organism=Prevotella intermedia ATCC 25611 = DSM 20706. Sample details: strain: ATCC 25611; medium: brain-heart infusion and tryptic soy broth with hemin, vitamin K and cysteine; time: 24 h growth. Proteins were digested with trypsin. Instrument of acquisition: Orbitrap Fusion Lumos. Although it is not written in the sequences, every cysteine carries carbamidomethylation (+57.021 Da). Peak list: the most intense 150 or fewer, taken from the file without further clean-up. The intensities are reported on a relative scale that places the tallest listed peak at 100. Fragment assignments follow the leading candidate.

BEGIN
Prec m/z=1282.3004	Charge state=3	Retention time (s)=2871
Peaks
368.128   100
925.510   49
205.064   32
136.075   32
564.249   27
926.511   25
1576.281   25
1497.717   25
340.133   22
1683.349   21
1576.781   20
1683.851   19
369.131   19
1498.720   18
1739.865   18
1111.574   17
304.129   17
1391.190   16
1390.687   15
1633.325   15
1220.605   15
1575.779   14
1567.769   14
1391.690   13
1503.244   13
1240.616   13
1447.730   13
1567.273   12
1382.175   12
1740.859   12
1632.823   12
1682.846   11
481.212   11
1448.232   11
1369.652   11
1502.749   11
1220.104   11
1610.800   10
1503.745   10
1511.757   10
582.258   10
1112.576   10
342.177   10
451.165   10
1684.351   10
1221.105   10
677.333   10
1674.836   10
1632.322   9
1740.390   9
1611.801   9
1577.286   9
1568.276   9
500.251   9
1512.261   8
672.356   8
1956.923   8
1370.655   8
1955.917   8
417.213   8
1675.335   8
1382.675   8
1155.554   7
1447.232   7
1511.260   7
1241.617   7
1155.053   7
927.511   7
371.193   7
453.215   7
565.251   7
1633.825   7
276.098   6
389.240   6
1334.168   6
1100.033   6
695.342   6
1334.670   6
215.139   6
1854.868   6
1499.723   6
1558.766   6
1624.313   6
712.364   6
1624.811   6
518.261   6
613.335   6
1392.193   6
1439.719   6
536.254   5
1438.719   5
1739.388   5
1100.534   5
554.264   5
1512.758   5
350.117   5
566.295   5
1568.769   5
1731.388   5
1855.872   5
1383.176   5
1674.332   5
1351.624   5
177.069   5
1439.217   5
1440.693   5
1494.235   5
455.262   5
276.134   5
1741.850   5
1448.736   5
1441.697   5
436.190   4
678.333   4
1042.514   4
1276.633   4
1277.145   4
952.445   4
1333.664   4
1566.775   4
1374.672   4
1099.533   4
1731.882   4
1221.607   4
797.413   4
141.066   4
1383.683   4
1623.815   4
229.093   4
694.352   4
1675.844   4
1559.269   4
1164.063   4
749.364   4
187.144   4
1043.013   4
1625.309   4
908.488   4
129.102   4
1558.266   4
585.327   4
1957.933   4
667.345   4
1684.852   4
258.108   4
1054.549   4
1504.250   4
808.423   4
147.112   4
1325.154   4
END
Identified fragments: y1 +K = 147.112; y3 +IE = 389.240; y6 +PAD = 672.356; y8 +PR = 925.510; y9 +E = 1054.549; y10 +G = 1111.574; y11 +E = 1240.616; y12 +E = 1369.652; y13 +A = 1440.693; y14 +G = 1497.717; y14 2+ = 749.364; y15 +L = 1610.800; y17 +DE = 1854.868; y18 +T = 1955.917; y19 2+ +K = 1042.514; y20 2+ +N = 1099.533; y22 2+ +LQ = 1220.104; y24 2+ +NI = 1333.664; y25 2+ +N = 1390.687; y26 2+ +I = 1447.232; y27 2+ +Q = 1511.260; y28 2+ +E = 1575.779; y29 2+ +I = 1632.322; y30 2+ +T = 1682.846; y31 2+ +L = 1739.388; b2 +M[Oxidation]G = 205.064; b3 +Y = 368.128; b4 +L = 481.212; b5 +T = 582.258; b6 +I = 695.342; b8 +EQ = 952.445; y1-H2O = 129.102; y8-NH3 = 908.488; y21-NH3 2+ = 1155.053; y24-NH3 2+ = 1325.154; y25-NH3 2+ = 1382.175; y28-H2O 2+ = 1566.775; y28-NH3 2+ = 1567.273; y29-NH3 2+ = 1623.815; y30-NH3 2+ = 1674.332; b2-CH4SO = 141.066; b3-CH4SO = 304.129; b3-H2O = 350.117; b4-CH4SO = 417.213; b5-CH4SO = 518.261; b5-H2O = 564.249; b6-H2O = 677.333; b13-NH3 = 1502.749; a2 = 177.069; a3 = 340.133; a4 = 453.215; a5 = 554.264; a6 = 667.345; int. LT-CO = 187.144; int. LT = 215.139; int. NN = 229.093; int. EQ = 258.108; int. INN = 342.177; int. IEQ = 371.193; int. INNI = 455.262; Y immonium = 136.075; b3 iso1 = 369.131; b5-H2O iso1 = 565.251; b6-H2O iso1 = 678.333; y8 iso1 = 926.511; y8 iso2 = 927.511; y19 2+ iso1 = 1043.013; y20 2+ iso1 = 1100.033; y20 2+ iso2 = 1100.534; y10 iso1 = 1112.576; y21-NH3 2+ iso1 = 1155.554; y22 2+ iso1 = 1220.605; y22 2+ iso2 = 1221.105; y22 2+ iso3 = 1221.607; y11 iso1 = 1241.617; y24 2+ iso1 = 1334.168; y24 2+ iso2 = 1334.670; y12 iso1 = 1370.655; y25-NH3 2+ iso1 = 1382.675; y25-NH3 2+ iso2 = 1383.176; y25-NH3 2+ iso3 = 1383.683; y25 2+ iso1 = 1391.190; y25 2+ iso2 = 1391.690; y25 2+ iso3 = 1392.193; y13 iso1 = 1441.697; y26 2+ iso1 = 1447.730; y26 2+ iso2 = 1448.232; y26 2+ iso3 = 1448.736; y14 iso1 = 1498.720; y14 iso2 = 1499.723; b13-NH3 iso1 = 1503.745; y27 2+ iso1 = 1511.757; y27 2+ iso2 = 1512.261; y27 2+ iso3 = 1512.758; y28-NH3 2+ iso1 = 1567.769; y28-NH3 2+ iso2 = 1568.276; y28-NH3 2+ iso3 = 1568.769; y28 2+ iso1 = 1576.281; y28 2+ iso2 = 1576.781; y28 2+ iso3 = 1577.286; y15 iso1 = 1611.801; y29-NH3 2+ iso1 = 1624.313; y29-NH3 2+ iso2 = 1624.811; y29-NH3 2+ iso3 = 1625.309; y29 2+ iso1 = 1632.823; y29 2+ iso2 = 1633.325; y29 2+ iso3 = 1633.825; y30-NH3 2+ iso1 = 1674.836; y30-NH3 2+ iso2 = 1675.335; y30-NH3 2+ iso3 = 1675.844; y30 2+ iso1 = 1683.349; y30 2+ iso2 = 1683.851; y30 2+ iso3 = 1684.351; y17 iso1 = 1855.872; y18 iso1 = 1956.923; y18 iso2 = 1957.933
Peptide call: M[Oxidation]GYLTIEQINNILQNKTDELGAEEGEPRPADIEK
Chance of being right: 99%
PTMs: oxidation on M1; Theoretical neutral mass: 3843.8837 Da; Share of listed intensity explained: 86%; Cleavages seen: 25 of 33; Measured neutral mass: 3843.879 Da